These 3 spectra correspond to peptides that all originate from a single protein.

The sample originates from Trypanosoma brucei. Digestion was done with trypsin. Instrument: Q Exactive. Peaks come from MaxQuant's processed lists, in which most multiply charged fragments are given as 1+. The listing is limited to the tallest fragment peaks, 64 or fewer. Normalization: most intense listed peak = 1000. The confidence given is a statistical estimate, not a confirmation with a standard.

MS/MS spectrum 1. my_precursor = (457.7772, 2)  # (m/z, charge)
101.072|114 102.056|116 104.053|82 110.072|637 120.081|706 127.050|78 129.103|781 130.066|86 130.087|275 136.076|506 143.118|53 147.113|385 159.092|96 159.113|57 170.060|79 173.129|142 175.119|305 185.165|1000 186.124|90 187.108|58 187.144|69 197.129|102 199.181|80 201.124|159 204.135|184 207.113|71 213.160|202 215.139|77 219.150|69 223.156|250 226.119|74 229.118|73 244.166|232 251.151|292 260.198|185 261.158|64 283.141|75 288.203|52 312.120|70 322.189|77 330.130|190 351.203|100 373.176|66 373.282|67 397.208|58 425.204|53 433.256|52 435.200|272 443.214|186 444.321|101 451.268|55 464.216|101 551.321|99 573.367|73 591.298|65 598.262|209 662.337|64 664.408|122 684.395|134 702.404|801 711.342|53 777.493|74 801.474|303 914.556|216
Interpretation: HLISLFGK
Confidence: near certain
Assigned peaks: 110.072 (Imm-H), 120.081 (Imm-F), 129.103 (y1-H2O), 130.087 (y1-NH3), 147.113 (y1), 186.124 (y2-H2O), 187.108 (y2-NH3), 204.135 (y2), 223.156 (a2), 251.151 (b2), 351.203 (y3), 433.256 (b4-H2O), 451.268 (b4), 551.321 (y5), 664.408 (y6), 777.493 (y7)

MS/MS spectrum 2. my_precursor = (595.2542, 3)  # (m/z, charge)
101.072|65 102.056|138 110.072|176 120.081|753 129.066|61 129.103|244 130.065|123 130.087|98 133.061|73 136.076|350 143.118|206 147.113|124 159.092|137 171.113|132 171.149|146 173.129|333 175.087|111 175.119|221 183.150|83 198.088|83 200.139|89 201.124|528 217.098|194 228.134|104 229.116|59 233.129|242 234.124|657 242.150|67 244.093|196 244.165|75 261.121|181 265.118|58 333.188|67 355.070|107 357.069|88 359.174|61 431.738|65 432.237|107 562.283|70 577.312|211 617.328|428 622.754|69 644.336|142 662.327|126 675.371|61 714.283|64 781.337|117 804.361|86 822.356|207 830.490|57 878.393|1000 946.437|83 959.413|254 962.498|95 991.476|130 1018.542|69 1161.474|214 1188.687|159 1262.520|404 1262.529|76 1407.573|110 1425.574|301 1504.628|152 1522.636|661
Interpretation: NFPYTSDHC[Carbamidomethyl]TEWAR
Confidence: near certain
Assigned peaks: 102.056 (Imm-E), 110.072 (Imm-H), 120.081 (Imm-F), 136.076 (Imm-Y), 159.092 (Imm-W), 175.119 (y1), 234.124 (a2), 265.118 (internal YT), 359.174 (b3), 432.237 (y3), 622.754 (y10-H2O²⁺), 662.327 (y5), 822.356 (y6), 959.413 (y7), 1161.474 (y9), 1262.520 (y10), 1407.573 (y11-H2O), 1425.574 (y11), 1504.628 (y12-H2O), 1522.636 (y12)

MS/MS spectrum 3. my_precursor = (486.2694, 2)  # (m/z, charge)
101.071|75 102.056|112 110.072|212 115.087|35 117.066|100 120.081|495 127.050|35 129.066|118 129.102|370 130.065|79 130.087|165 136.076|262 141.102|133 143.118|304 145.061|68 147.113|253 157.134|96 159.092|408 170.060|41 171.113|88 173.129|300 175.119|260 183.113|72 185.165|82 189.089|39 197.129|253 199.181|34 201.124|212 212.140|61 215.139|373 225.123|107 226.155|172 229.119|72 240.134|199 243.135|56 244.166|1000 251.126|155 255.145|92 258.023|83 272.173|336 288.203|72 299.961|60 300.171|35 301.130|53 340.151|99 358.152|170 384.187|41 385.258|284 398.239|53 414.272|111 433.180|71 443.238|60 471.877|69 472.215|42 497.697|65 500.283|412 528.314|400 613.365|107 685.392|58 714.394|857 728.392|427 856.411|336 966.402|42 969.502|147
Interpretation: GSLWNGLPK
Confidence: near certain
Assigned peaks: 117.066 (a2), 127.050 (b2-H2O), 129.102 (y1-H2O), 130.087 (y1-NH3), 145.061 (b2), 147.113 (y1), 159.092 (Imm-W), 226.155 (y2-H2O), 240.134 (b3-H2O), 244.166 (y2), 358.152 (internal WNG), 414.272 (y4), 528.314 (y5), 714.394 (y6)

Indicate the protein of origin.
Ubiquitin-like 1-activating enzyme E1A (Tb09.211.3610, Q38DE8).

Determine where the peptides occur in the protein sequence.
HLISLFGK (530-537), NFPYTSDHCTEWAR (714-727), GSLWNGLPK (1139-1147).

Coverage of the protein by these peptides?
They cover 3% of the protein, 31 of its 1214 residues.